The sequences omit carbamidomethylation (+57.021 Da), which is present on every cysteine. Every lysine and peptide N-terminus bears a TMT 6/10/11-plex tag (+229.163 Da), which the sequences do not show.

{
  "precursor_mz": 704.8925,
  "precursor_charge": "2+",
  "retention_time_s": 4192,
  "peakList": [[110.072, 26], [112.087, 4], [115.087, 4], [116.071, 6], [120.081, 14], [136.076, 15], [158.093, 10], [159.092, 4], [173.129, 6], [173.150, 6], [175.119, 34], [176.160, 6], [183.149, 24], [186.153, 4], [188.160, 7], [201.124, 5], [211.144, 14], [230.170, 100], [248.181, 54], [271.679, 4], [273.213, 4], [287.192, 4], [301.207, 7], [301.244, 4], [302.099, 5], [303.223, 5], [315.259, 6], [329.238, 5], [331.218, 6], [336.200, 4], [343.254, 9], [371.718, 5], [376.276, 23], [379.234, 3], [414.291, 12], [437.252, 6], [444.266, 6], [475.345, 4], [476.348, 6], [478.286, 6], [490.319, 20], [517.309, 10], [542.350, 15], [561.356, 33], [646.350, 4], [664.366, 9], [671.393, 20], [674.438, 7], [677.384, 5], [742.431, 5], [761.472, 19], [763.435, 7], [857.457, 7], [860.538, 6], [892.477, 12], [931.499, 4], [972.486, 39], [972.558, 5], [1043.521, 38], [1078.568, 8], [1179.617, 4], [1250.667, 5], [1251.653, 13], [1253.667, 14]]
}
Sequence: TFWVELQTR
Est. probability: 99%
Formula: C63[13C]4H102N15[15N]O17
Precursor mass error: -0.6 ppm
Explained intensity: 30%
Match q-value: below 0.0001
Protein match: TPM domain-containing protein (Synpcc7942_1090, Q31P99)
Species: Synechococcus elongatus
Neutral mass: 1407.770 Da
Annotated peaks: cleaved tag (230.170), y1 (175.119), imm. F (120.081), b5 (892.477), y1-NH3 (158.093), y4 (517.309), b3 (664.366), y8 (1078.568), b4 (763.435), b2 (478.286), b1 (331.218), a1 (303.223), y5 (646.350), imm. R-NH3 (112.087), imm. W (159.092), y7 (931.499)
Looks chimeric with: ALQEADDAPIVSLANK, charge 3, m/z 705.07; its peaks: y1 (376.276), b2 (414.291), y2 (490.319), b3 (542.350), y3 (561.356), b4 (671.393), y4 (674.438), b5 (742.431), y5 (761.472), b6 (857.457), y6 (860.538), b7 (972.486), b8 (1043.521)

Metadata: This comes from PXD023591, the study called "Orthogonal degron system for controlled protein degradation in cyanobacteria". The analysed material came from Synechococcus elongatus PCC 7942 = FACHB-805. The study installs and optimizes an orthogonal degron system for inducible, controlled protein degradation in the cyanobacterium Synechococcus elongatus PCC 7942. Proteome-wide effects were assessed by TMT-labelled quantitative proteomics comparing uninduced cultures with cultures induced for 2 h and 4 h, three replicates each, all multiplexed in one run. Recorded for this sample: strain: PCC 7942; method: TMT labelling, nanoLC-MS/MS Q Exactive HF-X, HCD DDA; mixed conditions: uninduced, 2 h induced, 4 h induced degron system (3 replicates each). The protease used was trypsin.